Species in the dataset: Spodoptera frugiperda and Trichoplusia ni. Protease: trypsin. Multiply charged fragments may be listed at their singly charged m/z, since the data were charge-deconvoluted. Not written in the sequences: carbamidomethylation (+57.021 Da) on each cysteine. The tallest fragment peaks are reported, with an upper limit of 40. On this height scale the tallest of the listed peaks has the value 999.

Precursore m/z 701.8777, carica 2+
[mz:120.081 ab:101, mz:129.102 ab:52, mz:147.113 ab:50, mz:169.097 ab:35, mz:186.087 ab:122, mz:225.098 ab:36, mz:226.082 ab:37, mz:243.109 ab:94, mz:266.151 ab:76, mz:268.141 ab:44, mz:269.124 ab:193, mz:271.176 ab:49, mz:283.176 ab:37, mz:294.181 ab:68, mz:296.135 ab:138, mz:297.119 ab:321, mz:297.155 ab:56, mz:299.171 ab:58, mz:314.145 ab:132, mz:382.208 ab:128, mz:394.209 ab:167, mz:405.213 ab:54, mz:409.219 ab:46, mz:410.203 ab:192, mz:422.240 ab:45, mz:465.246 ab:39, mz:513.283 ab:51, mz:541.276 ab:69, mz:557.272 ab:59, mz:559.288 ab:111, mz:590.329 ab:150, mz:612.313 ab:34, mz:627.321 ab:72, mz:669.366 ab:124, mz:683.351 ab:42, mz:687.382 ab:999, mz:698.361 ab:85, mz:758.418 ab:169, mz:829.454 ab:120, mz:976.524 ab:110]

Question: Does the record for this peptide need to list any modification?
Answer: Modifications to report: none.

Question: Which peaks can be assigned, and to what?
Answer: 147.113 (y1), 294.181 (y2), 422.240 (y3), 590.329 (y5), 687.382 (y6), 758.418 (y7), 829.454 (y8), 976.524 (y9), 186.087 (b2), 243.109 (b3), 314.145 (b4), 129.102 (y1-H2O), 405.213 (y3-NH3), 225.098 (b3-H2O), 226.082 (b3-NH3), 296.135 (b4-H2O), 297.119 (b4-NH3), 409.219 (b5-H2O), 410.203 (b5-NH3), 557.272 (b6-NH3), 627.321 (b7-H2O), 698.361 (b8-H2O), 169.097 (int AP), 266.151 (int APP), 297.155 (int PAQ), 299.171 (int GGAL), 394.209 (int PPAQ), 541.276 (int PPAQF), 120.081 (F immonium)

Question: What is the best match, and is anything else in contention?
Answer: QGGALFAAPPAQFK, 99%

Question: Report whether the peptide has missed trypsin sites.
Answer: None present.

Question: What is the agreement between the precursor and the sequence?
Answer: Since the calculated m/z is 701.8775, the error works out to +0.3 ppm.

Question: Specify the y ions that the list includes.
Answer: y1, y2, y3, y5, y6, y7, y8 and y9.